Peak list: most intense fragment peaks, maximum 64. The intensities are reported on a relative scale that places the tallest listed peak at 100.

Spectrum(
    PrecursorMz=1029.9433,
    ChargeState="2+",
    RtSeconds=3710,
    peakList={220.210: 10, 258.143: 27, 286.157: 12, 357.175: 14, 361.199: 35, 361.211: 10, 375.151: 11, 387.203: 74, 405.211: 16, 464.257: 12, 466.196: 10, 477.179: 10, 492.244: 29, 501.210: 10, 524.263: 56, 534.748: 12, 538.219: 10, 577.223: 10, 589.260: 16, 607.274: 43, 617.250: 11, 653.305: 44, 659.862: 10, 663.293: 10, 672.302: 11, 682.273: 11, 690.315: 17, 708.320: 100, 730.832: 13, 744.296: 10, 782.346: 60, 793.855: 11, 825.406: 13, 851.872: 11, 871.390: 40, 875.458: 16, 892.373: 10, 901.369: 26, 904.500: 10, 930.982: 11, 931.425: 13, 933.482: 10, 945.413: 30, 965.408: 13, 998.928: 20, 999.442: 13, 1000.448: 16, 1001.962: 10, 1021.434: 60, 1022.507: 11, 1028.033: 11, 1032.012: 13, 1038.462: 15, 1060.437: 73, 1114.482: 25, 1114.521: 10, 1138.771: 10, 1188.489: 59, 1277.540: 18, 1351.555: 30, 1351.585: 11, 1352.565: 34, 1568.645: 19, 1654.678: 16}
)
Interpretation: [Carbamidomethyl]-LSFSDTYQDYEEYWR, leaning
Observed mass: 2057.872 Da
What each peak is: 361.199 [y2] | 524.263 [y3] | 653.305 [y4] | 782.346 [y5] | 945.413 [y6] | 1060.437 [y7] | 1188.489 [y8] | 1351.555 [y9] | 1654.678 [y12] | 901.369 [y13++] | 258.143 [b2] | 405.211 [b3] | 492.244 [b4] | 607.274 [b5] | 708.320 [b6] | 871.390 [b7] | 999.442 [b8] | 1114.482 [b9] | 1277.540 [b10] | 892.373 [y13-H2O++] | 387.203 [b3-H2O] | 589.260 [b5-H2O] | 690.315 [b6-H2O] | 1021.434 [prec-NH3++] | 1000.448 [b8 M+1] | 1352.565 [y9 M+1]

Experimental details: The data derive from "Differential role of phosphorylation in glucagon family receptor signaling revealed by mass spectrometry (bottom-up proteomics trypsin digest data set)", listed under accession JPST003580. This one is from Homo sapiens. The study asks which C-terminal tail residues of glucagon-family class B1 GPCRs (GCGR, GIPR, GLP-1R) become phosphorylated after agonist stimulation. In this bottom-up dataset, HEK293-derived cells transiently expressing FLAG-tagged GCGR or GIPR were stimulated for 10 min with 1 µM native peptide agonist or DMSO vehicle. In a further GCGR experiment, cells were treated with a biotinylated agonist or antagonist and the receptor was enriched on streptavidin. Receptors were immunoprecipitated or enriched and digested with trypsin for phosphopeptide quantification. The proteins were cleaved with trypsin.